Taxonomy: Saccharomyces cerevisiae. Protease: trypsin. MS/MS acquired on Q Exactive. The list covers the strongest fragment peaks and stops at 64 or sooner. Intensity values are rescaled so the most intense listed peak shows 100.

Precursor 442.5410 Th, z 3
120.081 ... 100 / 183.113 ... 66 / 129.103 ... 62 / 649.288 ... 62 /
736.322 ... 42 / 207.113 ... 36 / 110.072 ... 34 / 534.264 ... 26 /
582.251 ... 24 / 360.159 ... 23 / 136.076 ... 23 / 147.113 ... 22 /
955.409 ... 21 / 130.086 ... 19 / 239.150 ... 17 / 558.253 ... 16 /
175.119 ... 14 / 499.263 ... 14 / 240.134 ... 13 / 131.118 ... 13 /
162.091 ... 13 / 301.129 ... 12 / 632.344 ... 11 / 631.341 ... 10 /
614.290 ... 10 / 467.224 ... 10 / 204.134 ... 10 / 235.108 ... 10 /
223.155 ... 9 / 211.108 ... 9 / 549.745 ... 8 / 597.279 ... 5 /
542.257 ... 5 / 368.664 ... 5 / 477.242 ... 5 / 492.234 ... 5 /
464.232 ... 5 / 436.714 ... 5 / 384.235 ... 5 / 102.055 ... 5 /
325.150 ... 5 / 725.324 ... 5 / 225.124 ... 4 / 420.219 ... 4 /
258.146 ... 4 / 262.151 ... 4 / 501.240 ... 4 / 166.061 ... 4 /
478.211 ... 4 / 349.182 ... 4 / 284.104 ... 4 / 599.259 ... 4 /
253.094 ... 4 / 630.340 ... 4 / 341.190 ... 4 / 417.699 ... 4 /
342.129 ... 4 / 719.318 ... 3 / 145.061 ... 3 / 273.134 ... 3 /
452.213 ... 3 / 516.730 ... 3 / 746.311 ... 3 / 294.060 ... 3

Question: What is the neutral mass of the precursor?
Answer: Taking the proton mass 1.00728 off the m/z and then multiplying by 3 gives 1324.601 Da.

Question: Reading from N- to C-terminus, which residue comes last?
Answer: Lysine (K).

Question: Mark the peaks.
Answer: 183.11 -> a2 | 129.10 -> y1-H2O | 110.07 -> immonium H | 147.11 -> y1 | 130.09 -> y1-NH3 | 558.25 -> y9 2+ | 211.11 -> b2 | 549.75 -> y9-NH3 2+ | 492.23 -> y8-H2O 2+ | 464.23 -> y4 | 436.71 -> y7 2+ | 102.06 -> immonium E | 325.15 -> b3 | 725.32 -> b6 | 258.15 -> y2-H2O | 501.24 -> y8 2+ | 516.73 -> b9-H2O 2+

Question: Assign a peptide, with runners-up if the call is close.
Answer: (-17.03)-QVNEDRHSTEK, 0.99

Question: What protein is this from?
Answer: Iron transport multicopper oxidase FET3 (FET3, P38993), residues 615 to 625.

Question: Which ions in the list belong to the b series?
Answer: b2, b3 and b6.

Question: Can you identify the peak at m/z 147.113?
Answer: Assignment for m/z 147.113: y1, i.e. the last residue (K), charge 1+.